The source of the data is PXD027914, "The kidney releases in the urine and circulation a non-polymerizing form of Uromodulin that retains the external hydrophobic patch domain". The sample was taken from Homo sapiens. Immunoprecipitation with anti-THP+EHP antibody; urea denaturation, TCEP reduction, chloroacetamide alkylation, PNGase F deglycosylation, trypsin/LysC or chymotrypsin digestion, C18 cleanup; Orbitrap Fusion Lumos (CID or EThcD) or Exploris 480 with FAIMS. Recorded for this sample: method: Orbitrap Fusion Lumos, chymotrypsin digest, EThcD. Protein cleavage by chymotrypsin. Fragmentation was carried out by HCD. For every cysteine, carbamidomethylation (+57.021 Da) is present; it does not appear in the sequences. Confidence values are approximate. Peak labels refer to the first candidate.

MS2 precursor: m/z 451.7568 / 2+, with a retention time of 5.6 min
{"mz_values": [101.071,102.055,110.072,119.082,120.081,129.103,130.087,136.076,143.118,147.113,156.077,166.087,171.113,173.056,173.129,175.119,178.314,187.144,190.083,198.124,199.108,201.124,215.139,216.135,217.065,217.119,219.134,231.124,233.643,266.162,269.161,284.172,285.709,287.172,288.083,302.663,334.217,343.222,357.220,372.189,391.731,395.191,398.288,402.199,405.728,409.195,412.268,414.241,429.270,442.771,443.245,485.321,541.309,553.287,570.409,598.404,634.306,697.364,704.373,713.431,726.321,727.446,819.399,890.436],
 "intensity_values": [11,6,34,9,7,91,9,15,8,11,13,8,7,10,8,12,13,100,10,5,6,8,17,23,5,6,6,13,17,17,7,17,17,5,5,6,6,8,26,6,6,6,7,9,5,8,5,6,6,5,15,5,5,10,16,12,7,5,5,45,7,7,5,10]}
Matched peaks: 190.08 = y2 +NG, 398.29 = b3 +RLK, 485.32 = b4 +S, 598.40 = b5 +I, 713.43 = b6 +D, 357.22 = b6++, 414.24 = b7++ +N, 173.06 = y2-NH3, 288.08 = y3-NH3, 405.73 = b7-NH3++, 570.41 = a5, 443.25 = prec-NH3++
Peptide: RLKSIDNG (prob. 0.70) / KIRSLDNG (prob. 0.30)
Neutral mass: 901.499 Da